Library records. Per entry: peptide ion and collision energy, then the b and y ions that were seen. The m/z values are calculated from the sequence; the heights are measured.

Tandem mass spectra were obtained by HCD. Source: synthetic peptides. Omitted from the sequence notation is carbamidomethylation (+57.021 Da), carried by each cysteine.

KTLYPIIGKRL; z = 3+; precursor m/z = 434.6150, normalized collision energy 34
132.102 47 [y1]
208.653 4 [y3++]
230.150 19 [b2]
237.163 51 [y4++]
253.652 5 [b4++]
288.203 32 [y2]
293.705 103 [y5++]
302.179 27 [b5++]
343.234 45 [b3]
350.247 14 [y6++]
398.774 355 [y7++]
416.298 56 [y3]
473.319 999 [y4]
480.305 135 [y8++]
506.297 497 [b4]
536.847 19 [y9++]
586.404 931 [y5]
603.350 147 [b5]
699.488 112 [y6]
716.434 121 [b6]
796.540 306 [y7]
959.604 43 [y8]

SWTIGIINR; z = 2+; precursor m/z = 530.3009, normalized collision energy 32
175.119 103 [y1]
274.119 480 [b2]
289.162 37 [y2]
375.166 155 [b3]
402.246 164 [y3]
515.330 117 [y4]
572.352 999 [y5]
685.436 460 [y6]
786.483 974 [y7]

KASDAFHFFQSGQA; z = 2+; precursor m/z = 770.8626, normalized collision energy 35
200.139 396 [b2]
218.114 460 [y2]
275.135 168 [y3]
287.171 105 [b3]
362.167 201 [y4]
379.185 723 [b7++]
452.719 544 [b8++]
473.235 129 [b5]
490.226 111 [y5]
526.253 229 [b9++]
590.283 246 [b10++]
620.304 518 [b6]
633.799 125 [b11++]
637.294 98 [y6]
662.309 145 [b12++]
726.339 152 [b13++]
757.363 999 [b7]
904.431 665 [b8]
921.421 146 [y8]
1051.500 430 [b9]
1179.558 145 [b10]

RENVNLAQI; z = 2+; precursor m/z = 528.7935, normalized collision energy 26
132.102 305 [y1]
260.160 226 [y2]
363.698 403 [b6++]
399.217 145 [b7++]
613.305 345 [b5]
726.389 599 [b6]
797.426 999 [b7]
925.485 325 [b8]

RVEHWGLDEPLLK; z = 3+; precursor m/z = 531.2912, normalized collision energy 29
147.113 583 [y1]
260.197 154 [y2]
261.643 130 [b4++]
354.682 278 [b5++]
383.193 239 [b6++]
385.219 105 [b3]
439.735 101 [b7++]
470.334 154 [y4]
497.249 242 [b8++]
522.278 999 [b4]
535.798 108 [y9++]
561.770 336 [b9++]
599.376 105 [y5]
610.296 370 [b10++]
666.838 334 [b11++]
708.358 50 [b5]
714.403 168 [y6]
723.380 81 [b12++]
884.509 398 [y8]
1070.588 44 [y9]

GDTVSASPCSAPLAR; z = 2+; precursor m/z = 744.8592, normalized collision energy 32
173.056 21 [b2]
175.119 66 [y1]
246.156 26 [y2]
274.103 291 [b3]
359.240 4 [y3]
373.172 31 [b4]
387.700 9 [y7++]
436.226 158 [y8++]
456.293 199 [y4]
460.204 36 [b5]
479.742 38 [y9++]
527.330 57 [y5]
531.241 27 [b6]
558.777 2 [y11++]
614.362 82 [y6]
618.273 31 [b7]
774.393 60 [y7]
871.445 999 [y8]
875.356 3 [b9]
958.477 545 [y9]
1029.515 273 [y10]
1116.547 563 [y11]
1215.615 30 [y12]
1316.663 2 [y13]

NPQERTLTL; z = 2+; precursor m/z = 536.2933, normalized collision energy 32
132.102 370 [y1]
212.103 70 [b2]
233.150 671 [y2]
313.156 8 [b5++]
340.162 75 [b3]
363.680 59 [b6++]
420.222 46 [b7++]
469.204 19 [b4]
479.272 999 [y8++]
603.382 189 [y5]
625.305 47 [b5]
726.353 136 [b6]
732.425 703 [y6]
839.437 254 [b7]
860.484 639 [y7]
940.485 88 [b8]
957.536 111 [y8]

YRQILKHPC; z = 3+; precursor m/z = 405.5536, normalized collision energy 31
179.048 504 [y1]
224.619 52 [b3++]
276.101 999 [y2]
320.172 135 [b2]
413.160 54 [y3]
448.230 276 [b3]
470.280 65 [b7++]
541.255 81 [y4]
561.314 196 [b4]
654.339 59 [y5]
674.398 66 [b5]
802.493 376 [b6]

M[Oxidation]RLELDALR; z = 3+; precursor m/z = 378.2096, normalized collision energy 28
152.576 6 [b2++]
175.119 166 [y1]
180.124 15 [y3++]
209.118 13 [b3++]
237.637 18 [y4++]
273.639 73 [b4++]
288.203 209 [y2]
294.179 16 [y5++]
304.144 72 [b2]
330.181 4 [b5++]
359.240 565 [y3]
387.694 7 [b6++]
417.228 132 [b3]
474.267 999 [y4]
493.293 30 [y8++]
546.270 797 [b4]
587.351 218 [y5]
659.354 70 [b5]
716.394 17 [y6]
774.381 40 [b6]
829.478 4 [y7]
845.419 5 [b7]

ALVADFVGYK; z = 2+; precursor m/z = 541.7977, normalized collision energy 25
147.113 17 [y1]
185.128 598 [b2]
284.197 185 [b3]
310.176 15 [y2]
355.234 29 [b4]
367.198 65 [y3]
449.737 244 [y8++]
466.266 27 [y4]
470.261 8 [b5]
506.279 33 [y9++]
613.334 69 [y5]
617.329 9 [b6]
716.398 6 [b7]
728.361 290 [y6]
799.398 848 [y7]
898.467 999 [y8]
936.483 4 [b9]
1011.551 12 [y9]

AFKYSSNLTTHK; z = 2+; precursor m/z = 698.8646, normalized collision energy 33
147.113 97 [y1]
219.113 93 [b2]
284.172 273 [y2]
347.208 100 [b3]
385.219 199 [y3]
486.267 154 [y4]
510.271 312 [b4]
525.764 55 [y9++]
589.812 559 [y10++]
597.303 59 [b5]
599.351 65 [y5]
625.812 24 [b11++]
663.346 129 [y11++]
684.335 19 [b6]
713.394 92 [y6]
798.378 15 [b7]
800.426 196 [y7]
887.458 749 [y8]
911.462 18 [b8]
1012.510 15 [b9]
1050.521 999 [y9]
1113.557 23 [b10]
1178.616 176 [y10]
1250.616 11 [b11]
1325.685 9 [y11]

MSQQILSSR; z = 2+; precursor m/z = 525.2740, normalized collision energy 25
175.119 69 [y1]
219.080 199 [b2]
262.151 184 [y2]
288.179 4 [y5++]
347.138 101 [b3]
349.183 720 [y3]
352.208 10 [y6++]
416.238 354 [y7++]
459.754 219 [y8++]
462.267 999 [y4]
475.197 293 [b4]
575.351 673 [y5]
588.281 264 [b5]
701.365 102 [b6]
703.410 783 [y6]
788.397 39 [b7]
831.468 358 [y7]
875.429 6 [b8]
918.500 474 [y8]